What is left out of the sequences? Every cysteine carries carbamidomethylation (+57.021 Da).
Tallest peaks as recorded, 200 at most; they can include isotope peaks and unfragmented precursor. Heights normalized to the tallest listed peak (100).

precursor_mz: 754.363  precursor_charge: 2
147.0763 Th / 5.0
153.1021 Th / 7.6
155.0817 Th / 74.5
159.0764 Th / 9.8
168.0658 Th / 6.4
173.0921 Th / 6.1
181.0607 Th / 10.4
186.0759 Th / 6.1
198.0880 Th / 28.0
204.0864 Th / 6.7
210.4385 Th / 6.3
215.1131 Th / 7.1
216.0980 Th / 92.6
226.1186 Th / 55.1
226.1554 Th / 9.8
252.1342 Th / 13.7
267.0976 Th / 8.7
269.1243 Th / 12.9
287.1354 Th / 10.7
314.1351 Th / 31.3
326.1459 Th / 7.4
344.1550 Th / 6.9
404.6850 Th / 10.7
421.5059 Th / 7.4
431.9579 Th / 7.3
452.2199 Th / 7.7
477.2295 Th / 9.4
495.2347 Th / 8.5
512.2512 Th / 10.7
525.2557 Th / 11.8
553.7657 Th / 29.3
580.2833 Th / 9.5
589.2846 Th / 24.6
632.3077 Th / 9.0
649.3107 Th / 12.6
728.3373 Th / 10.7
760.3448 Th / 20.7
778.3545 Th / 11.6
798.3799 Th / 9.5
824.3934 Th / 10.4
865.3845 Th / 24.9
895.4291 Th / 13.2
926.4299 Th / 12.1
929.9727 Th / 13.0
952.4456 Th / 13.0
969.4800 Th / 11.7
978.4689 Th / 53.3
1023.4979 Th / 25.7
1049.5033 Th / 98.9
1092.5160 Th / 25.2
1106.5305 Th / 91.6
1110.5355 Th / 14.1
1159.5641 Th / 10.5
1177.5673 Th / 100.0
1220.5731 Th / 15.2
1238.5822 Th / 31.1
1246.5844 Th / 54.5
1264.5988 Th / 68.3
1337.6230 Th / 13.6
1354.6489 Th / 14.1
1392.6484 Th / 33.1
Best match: GPPPYHESLAGASQP
Assignment confidence: 99%
PTMs: none
Molecular formula: C67H98N18O22
Cleavages seen: 12 of 14
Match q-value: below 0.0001
What each peak is:
b2 155.0817
int. AS 159.0764
int. SQ-H2O 198.0880
int. SQ 216.0980
y2-H2O 226.1186
b3 252.1342
int. ASQ-H2O 269.1243
int. ASQ 287.1354
y3-NH3 314.1351
int. GASQ 344.1550
int. PPYH 495.2347
b5 512.2512
b10++ 525.2557
b11++ 553.7657
b12++ 589.2846
b6 649.3107
b7-H2O 760.3448
b7 778.3545
b8 865.3845
b9 978.4689
b10 1049.5033
b11 1106.5305
b12-H2O 1159.5641
b12 1177.5673
y12-H2O 1238.5822
b13-H2O 1246.5844
b13 1264.5988
b14 1392.6484

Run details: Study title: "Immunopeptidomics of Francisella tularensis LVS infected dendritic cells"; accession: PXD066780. A protease was not used on the sample before the peptides were measured. What were the spectra measured on? Q Exactive.